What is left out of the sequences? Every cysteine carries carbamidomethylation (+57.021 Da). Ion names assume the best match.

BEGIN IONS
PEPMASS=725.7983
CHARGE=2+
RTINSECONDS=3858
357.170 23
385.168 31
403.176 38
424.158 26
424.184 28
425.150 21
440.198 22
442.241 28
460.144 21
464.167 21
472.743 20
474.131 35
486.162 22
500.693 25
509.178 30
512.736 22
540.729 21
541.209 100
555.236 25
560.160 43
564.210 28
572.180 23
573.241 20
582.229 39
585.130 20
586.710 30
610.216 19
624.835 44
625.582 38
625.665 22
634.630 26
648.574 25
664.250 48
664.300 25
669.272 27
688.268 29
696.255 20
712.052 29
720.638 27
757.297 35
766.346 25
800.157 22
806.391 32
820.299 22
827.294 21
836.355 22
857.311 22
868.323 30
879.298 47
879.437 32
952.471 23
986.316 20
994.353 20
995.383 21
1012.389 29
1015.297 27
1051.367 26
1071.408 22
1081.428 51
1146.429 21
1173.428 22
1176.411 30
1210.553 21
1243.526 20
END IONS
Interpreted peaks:
385.168: b4-H2O
403.176: b4
664.250: b6
995.383: b9-NH3
1012.389: b9
1146.429: y9-NH3
Assignment: SVTDCTSNFCLF (confidence 35%)

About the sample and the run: The sample: organism: Macaca fascicularis; material: sperm. Protease: trypsin. Instrument = timsTOF Pro.